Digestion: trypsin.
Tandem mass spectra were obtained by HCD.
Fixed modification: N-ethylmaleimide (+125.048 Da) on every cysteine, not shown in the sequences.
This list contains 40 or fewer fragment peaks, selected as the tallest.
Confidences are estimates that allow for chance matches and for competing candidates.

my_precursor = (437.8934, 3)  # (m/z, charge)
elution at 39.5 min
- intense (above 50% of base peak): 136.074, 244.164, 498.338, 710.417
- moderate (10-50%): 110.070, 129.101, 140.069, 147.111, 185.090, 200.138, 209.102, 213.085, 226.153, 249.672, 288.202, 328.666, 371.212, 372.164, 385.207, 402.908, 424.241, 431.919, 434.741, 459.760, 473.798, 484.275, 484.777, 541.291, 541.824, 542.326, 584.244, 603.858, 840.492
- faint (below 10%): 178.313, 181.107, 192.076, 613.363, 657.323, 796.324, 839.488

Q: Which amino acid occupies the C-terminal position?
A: Arginine, written R.

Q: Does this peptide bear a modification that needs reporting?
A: No modification to report.

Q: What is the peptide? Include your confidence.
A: ETYAHPDPLIR
P(correct): 99%

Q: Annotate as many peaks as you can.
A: 498.34 -> y4, 710.42 -> y6, 136.07 -> imm Y, 110.07 -> imm H, 209.10 -> internal AH, 541.29 -> y9^2, 424.24 -> y7^2, 372.16 -> internal YAH, 459.76 -> y8^2, 288.20 -> y2, 213.09 -> b2-18, 584.24 -> b5-18, 249.67 -> y4^2, 796.32 -> b7-18, 181.11 -> internal AH-28, 613.36 -> y5

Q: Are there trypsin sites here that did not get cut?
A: Zero.

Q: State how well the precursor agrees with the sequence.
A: The calculated m/z equals 437.8946; accordingly, the error equals -2.7 ppm.